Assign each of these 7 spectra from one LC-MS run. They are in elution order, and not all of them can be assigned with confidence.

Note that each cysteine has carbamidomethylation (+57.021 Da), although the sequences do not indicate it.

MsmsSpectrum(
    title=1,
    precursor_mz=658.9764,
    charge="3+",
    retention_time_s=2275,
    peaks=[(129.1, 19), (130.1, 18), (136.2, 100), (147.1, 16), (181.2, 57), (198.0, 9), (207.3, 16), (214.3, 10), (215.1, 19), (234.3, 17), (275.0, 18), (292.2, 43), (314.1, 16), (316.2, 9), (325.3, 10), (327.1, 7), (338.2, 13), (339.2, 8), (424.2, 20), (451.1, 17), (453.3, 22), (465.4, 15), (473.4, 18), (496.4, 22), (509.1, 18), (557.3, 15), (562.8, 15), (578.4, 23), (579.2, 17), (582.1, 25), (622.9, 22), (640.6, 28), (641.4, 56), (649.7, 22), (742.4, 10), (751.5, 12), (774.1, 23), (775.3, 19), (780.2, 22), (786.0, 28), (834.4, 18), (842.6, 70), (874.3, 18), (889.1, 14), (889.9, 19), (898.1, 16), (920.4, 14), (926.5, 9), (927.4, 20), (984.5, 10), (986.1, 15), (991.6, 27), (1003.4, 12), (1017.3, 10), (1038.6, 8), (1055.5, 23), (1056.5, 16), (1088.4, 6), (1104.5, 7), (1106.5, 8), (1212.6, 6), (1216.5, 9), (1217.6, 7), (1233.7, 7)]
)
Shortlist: {"YQLSIHQNPNSN[Deamidated]NTESK": "low, 50%", "YQLSIHQNPNSNN[Deamidated]TESK": "very low, 30%", "YQLSIHQNPN[Deamidated]SNNTESK": "very low, 5%"}
Source protein: Sodium/potassium-transporting ATPase subunit alpha (atp1a1a.1, Q9DGL6)
Observed mass: 1973.907 Da
Marked peaks, assuming the first: y1-H2O at 129.1, immonium Y at 136.2, y1 at 147.1, y2 at 234.3, b2 at 292.2, y9++ at 496.4, y5 at 578.4, b11++ at 641.4, b6 or y13++ at 742.4, y7 at 780.2, y14++ at 786.0, y15++ at 842.6, b8 at 984.5, y9 at 991.6, y10-NH3 at 1088.4, y11 at 1233.7

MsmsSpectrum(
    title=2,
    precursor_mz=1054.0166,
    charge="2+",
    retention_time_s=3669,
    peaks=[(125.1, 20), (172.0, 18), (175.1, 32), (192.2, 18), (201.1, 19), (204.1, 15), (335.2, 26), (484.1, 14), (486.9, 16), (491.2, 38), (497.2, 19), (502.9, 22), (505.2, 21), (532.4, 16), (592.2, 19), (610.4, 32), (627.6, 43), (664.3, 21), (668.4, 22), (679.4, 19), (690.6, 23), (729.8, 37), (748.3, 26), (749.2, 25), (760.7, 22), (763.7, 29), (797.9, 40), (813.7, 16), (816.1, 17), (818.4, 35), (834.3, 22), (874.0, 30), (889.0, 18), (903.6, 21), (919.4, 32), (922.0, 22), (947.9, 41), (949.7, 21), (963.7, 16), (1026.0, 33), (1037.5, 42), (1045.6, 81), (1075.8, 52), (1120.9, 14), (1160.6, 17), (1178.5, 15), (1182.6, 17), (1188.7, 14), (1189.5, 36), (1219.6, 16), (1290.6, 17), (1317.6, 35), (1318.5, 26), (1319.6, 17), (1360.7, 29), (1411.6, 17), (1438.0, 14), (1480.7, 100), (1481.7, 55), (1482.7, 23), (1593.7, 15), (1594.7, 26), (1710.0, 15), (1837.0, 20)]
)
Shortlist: {"[Acetyl]-KTQNIYELQEAGAQGVCR": "low, 50%", "anything else": "low, 50%"}
Observed mass: 2106.019 Da
Marked peaks: y1 at 175.1, y2 at 335.2, y4 at 491.2, b4-NH3 at 497.2, b5-NH3 at 610.4, b5 at 627.6, y8 at 818.4, b7 at 919.4, b9 at 1160.6, y11 at 1188.7, y12 at 1317.6, y12 iso1 at 1318.5, b11 at 1360.7, y13 at 1480.7, y13 iso1 at 1481.7, y14 at 1593.7

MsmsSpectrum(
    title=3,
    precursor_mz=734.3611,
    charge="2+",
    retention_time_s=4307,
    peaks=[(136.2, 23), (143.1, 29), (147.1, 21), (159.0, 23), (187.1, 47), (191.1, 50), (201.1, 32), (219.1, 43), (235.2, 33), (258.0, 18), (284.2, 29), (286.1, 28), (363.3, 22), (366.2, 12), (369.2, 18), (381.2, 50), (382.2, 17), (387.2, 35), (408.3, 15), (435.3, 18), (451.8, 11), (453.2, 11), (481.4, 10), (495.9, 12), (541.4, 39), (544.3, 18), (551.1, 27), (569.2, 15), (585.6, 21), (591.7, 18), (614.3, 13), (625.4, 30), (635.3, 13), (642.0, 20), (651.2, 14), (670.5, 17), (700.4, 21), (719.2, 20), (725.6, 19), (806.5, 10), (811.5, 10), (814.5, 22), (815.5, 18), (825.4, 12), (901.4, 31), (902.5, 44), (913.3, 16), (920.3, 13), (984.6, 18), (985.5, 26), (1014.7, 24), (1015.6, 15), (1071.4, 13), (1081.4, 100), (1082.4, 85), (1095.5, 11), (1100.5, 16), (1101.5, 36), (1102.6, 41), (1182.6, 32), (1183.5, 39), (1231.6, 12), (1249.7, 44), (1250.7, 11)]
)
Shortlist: {"SMFSLSNGVYPHK with an M+1 precursor": "medium, 65%", "SMFSLSN[Deamidated]GVYPHK": "very low, 30%"}
Source protein: Large ribosomal subunit protein eL6 (rpl6, Q567N5)
Observed mass: 1466.708 Da (M+1 peak)
Marked peaks, assuming the first: immonium Y at 136.2, y1 at 147.1, a2 at 191.1, b2-H2O at 201.1, b2 at 219.1, y2 at 284.2, y3-H2O at 363.3, b3 at 366.2, y3 at 381.2, y3 iso1 at 382.2, b4 at 453.2, y4 at 544.3, b6-H2O at 635.3, y6 at 700.4, y7 at 814.5, y8 at 901.4, y10 at 1101.5, b11 at 1183.5, y11-NH3 at 1231.6

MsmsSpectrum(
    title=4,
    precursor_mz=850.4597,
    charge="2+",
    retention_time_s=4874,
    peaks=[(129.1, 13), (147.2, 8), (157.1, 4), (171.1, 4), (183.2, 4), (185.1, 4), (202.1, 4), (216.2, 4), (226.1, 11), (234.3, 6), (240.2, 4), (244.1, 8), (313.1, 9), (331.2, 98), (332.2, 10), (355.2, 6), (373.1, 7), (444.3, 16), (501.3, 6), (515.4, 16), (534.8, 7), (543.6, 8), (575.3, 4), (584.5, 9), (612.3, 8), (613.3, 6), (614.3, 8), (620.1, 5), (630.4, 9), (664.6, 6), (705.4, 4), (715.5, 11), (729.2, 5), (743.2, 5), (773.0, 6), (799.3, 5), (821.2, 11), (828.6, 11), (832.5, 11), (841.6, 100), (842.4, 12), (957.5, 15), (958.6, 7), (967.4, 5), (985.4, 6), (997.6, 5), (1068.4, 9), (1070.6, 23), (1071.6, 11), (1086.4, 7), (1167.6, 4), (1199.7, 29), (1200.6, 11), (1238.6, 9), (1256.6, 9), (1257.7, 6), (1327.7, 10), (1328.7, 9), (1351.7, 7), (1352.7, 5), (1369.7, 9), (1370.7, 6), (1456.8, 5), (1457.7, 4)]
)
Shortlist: {"[Acetyl]-NSEKELELTVALPSK": "medium, 80%", "anything else": "very low, 20%"}
Observed mass: 1698.905 Da
Marked peaks: a1 or y1-H2O at 129.1, y1 at 147.2, b1 at 157.1, b2-H2O at 226.1, y2 at 234.3, b2 at 244.1, y3-H2O at 313.1, y3 at 331.2, b3-H2O at 355.2, b3 at 373.1, y4 at 444.3, b4 at 501.3, y5 at 515.4, b5-H2O at 612.3, y6 at 614.3, b5 at 630.4, y12++ at 664.6, y7 at 715.5, y13++ at 729.2, y8 at 828.6, parent-H2O++ at 841.6, y9 at 957.5, y9 iso1 at 958.6, b8-H2O at 967.4, b8 at 985.4, y10 at 1070.6, y10 iso1 at 1071.6, b10-H2O at 1167.6, y11 at 1199.7, y11 iso1 at 1200.6, b11-H2O at 1238.6, b11 at 1256.6, b11 iso1 at 1257.7, y12 at 1327.7, y12 iso1 at 1328.7, b12-H2O at 1351.7, b12 at 1369.7, b12 iso1 at 1370.7, y13 at 1456.8, y13 iso1 at 1457.7

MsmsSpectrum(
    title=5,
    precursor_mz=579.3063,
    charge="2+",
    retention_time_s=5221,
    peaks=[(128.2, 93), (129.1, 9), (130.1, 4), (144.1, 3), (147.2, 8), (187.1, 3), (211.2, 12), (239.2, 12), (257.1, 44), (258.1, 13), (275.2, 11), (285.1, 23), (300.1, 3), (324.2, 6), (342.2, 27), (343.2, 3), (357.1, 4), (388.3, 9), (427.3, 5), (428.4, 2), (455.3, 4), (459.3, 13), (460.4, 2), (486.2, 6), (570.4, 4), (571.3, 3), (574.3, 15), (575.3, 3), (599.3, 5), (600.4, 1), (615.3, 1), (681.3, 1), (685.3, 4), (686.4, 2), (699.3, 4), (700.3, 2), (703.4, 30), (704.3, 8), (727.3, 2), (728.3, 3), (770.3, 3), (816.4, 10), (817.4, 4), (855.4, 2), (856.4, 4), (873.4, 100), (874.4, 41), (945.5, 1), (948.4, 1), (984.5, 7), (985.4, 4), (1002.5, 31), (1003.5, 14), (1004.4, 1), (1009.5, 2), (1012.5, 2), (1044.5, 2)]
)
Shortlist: {"[Acetyl]-LEGLEDALQK": "fairly high, 85%", "anything else": "very low, 15%"}
Calculated monoisotopic mass: 1156.5976 Da
Observed mass: 1156.598 Da
Order not fixed by the main ion series: none
Marked peaks: a1 at 128.2, y1 at 147.2, a2 at 257.1, y2 at 275.2, b2 at 285.1, b3-H2O at 324.2, b3 at 342.2, y3 at 388.3, a4 at 427.3, b4 at 455.3, y4 at 459.3, y4 iso1 at 460.4, parent-H2O++ at 570.4, y5 at 574.3, y5 iso1 at 575.3, b6-H2O at 681.3, y6-H2O at 685.3, b6 at 699.3, b6 iso1 at 700.3, y6 at 703.4, y6 iso1 at 704.3, b7 at 770.3, y7 at 816.4, y7 iso1 at 817.4, y8-NH3 at 856.4, y8 at 873.4, y8 iso1 at 874.4, y9-H2O at 984.5, y9 at 1002.5, y9 iso1 at 1003.5

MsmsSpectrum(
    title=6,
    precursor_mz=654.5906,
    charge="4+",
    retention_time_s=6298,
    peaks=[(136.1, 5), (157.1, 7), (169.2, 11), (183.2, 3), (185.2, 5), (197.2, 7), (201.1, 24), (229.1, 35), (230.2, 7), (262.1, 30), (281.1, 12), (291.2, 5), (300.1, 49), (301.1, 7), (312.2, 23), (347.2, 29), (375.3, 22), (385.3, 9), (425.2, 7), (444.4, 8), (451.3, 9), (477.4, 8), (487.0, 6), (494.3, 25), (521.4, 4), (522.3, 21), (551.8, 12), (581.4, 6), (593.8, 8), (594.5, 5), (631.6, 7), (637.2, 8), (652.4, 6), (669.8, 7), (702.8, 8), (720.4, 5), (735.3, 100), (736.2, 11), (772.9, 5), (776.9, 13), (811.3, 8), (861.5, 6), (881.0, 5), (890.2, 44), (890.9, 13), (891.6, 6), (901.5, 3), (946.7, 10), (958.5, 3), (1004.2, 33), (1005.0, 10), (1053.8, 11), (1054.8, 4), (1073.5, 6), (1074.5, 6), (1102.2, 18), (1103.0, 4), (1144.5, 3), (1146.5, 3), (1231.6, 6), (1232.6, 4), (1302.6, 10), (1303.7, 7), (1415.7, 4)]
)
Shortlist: {"VEALPVDLPEHIASAS[Formyl]FETHAVVR": "fairly high, 85%", "anything else": "very low, 15%"}
Calculated monoisotopic mass: 2614.3391 Da
Source protein: Vitellogenin 6 precursor (vtg6, A0A8M1NG90)
Observed mass: 2614.333 Da
Order not fixed by the main ion series: V1-E2, P9-E10, E18-T19, A21-R24
Marked peaks: y1-H2O at 157.1, a2 at 201.1, b2 at 229.1, y5++ at 291.2, b3 at 300.1, a4 at 385.3, y4 at 444.4, y5 at 581.4, y16+++ at 593.8, y17+++ at 631.6, y18+++ at 669.8, y19+++ at 702.8, y20+++ at 735.3, y21+++ at 772.9, y14++ at 776.9, y7 at 811.3, y16-H2O++ at 881.0, y16++ at 890.2, y17++ at 946.7, y8 at 958.5, y18++ at 1004.2, y19++ at 1053.8, y9 at 1073.5, y20++ at 1102.2, y10 at 1144.5, y11 at 1231.6, y11 iso1 at 1232.6, y12 at 1302.6, y12 iso1 at 1303.7, y13 at 1415.7

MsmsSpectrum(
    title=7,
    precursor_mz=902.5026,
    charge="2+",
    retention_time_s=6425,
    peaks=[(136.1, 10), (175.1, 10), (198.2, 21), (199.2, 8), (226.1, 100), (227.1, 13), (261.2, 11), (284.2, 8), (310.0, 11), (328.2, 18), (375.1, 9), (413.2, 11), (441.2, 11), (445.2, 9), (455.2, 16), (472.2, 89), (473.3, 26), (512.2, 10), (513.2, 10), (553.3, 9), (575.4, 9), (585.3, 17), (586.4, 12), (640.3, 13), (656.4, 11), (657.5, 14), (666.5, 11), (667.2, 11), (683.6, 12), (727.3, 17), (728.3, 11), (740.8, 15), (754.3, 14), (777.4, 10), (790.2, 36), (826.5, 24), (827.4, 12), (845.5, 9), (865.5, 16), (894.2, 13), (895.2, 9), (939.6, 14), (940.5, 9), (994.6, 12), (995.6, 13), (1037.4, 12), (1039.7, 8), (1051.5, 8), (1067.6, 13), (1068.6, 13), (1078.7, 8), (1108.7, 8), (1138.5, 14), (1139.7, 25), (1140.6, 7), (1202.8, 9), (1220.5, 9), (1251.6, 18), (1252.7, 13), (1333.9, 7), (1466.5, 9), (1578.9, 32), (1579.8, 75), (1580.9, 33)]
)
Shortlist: {"PQPTELAQLVAALPNNK": "high, 99%"}
Calculated monoisotopic mass: 1802.9890 Da
Source protein: Apolipoprotein Bb, tandem duplicate 1 isoform X1 (apobb.1, A0A8M2B7H0)
Observed mass: 1802.991 Da
Order not fixed by the main ion series: P1-Q2, P3-E5, N16-K17
Marked peaks: a2 at 198.2, b2 at 226.1, y2 at 261.2, y3 at 375.1, y4-NH3 at 455.2, y4 at 472.2, y4 iso1 at 473.3, b5 at 553.3, y5 at 585.3, y6 at 656.4, b6 at 666.5, y7 at 727.3, y15++ at 790.2, y8 at 826.5, y8 iso1 at 827.4, b8 at 865.5, y9 at 939.6, y9 iso1 at 940.5, y10 at 1067.6, y11 at 1138.5, y12 at 1251.6, y12 iso1 at 1252.7, y15 at 1578.9

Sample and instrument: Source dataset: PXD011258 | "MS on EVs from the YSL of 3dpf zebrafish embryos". Species: Danio rerio. The study characterises extracellular vesicles (exosomes) in zebrafish using CD63-pHluorin as a marker. EVs from cultured zebrafish fibroblasts were profiled first. Then EVs from dissociated 3 dpf embryos expressing CD63-pHluorin in the yolk syncytial layer were enriched by GFP-trap and compared with a background pull-down from non-expressing control embryos. Experimental condition: material: extracellular vesicles. Proteins were cut into peptides with trypsin. Note that the data were acquired on LTQ Orbitrap with HCD fragmentation. Fragment masses are of low resolution, good to about 0.5 m/z.